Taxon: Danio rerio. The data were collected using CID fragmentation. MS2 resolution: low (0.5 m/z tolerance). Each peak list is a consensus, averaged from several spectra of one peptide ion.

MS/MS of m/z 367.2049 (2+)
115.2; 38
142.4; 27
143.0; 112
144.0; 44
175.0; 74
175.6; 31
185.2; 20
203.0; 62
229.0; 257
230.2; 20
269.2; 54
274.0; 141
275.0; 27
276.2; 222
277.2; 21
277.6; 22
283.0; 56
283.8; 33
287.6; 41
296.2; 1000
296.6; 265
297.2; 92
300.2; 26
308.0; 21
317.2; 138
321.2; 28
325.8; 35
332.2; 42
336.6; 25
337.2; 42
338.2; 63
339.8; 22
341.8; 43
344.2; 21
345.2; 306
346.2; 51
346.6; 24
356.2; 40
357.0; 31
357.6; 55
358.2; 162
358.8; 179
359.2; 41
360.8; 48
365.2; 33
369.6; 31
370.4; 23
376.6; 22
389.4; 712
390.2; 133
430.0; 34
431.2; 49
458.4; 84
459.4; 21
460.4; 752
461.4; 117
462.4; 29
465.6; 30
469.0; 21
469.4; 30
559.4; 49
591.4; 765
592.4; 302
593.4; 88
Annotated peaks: 296.2 is y(5) 2+, 591.4 is y(5), 460.4 is y(4), 389.4 is y(3), 345.2 is b(4), 592.4 is y(5) isotope, 276.2 is y(2), 358.2 is p-H2O 2+, 274.0 is b(3), 317.2 is a(4), 390.2 is y(3) isotope, 461.4 is y(4) isotope, 143.0 is b(2), 458.4 is b(5), 559.4 is b(6), 115.2 is a(2), 459.4 is b(5) isotope
Best hit: AAMAITR [0.95]
Modifications: none
Chemical formula: C30H56N10O9S
Calculated monoisotopic mass: 732.3952 Da
Explained intensity: 68%
Bond coverage: 5 of 6
Residues the ladder does not order: none